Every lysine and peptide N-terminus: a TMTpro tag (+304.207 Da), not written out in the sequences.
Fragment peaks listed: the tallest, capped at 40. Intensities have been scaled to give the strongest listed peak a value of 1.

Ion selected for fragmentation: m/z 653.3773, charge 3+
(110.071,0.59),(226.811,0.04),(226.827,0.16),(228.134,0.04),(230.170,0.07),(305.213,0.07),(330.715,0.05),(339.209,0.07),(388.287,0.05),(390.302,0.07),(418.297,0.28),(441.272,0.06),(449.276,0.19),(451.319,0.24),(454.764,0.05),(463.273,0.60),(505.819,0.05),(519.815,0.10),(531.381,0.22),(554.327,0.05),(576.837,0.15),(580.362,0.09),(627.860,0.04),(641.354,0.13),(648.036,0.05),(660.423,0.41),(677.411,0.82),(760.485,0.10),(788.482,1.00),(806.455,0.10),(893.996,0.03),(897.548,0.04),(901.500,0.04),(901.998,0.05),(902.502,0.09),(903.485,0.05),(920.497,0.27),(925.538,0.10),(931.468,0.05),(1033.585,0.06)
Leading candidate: IIEQHINEPEK
Estimated confidence: confident, 99%
Close rivals: nothing close
Elemental formula: C75[13C]14H146N18[15N]4O26 | Monoisotopic mass: 1957.1130 Da | Bond coverage: 10 of 10 | Precursor neutral mass: 1957.110 Da | Residues the ladder does not order: none
Peak identities: imm H 110.071 | int(IN) 228.134 | tag ion 305.213 | y3++ 339.209 | a1+ 390.302 | b1+ 418.297 | y1+ 451.319 | b5-NH3++ 454.764 | b5++ 463.273 | b6++ 519.815 | b2+ 531.381 | b7++ 576.837 | y2+ 580.362 | b8++ 641.354 | b3+ 660.423 | y3+ 677.411 | a4+ 760.485 | b4+ 788.482 | y4+ 806.455 | a5+ 897.548 | y5+ 920.497 | b5+ 925.538 | y6+ 1033.585

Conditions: The protease used was trypsin. Acquisition was done on Orbitrap Fusion Lumos.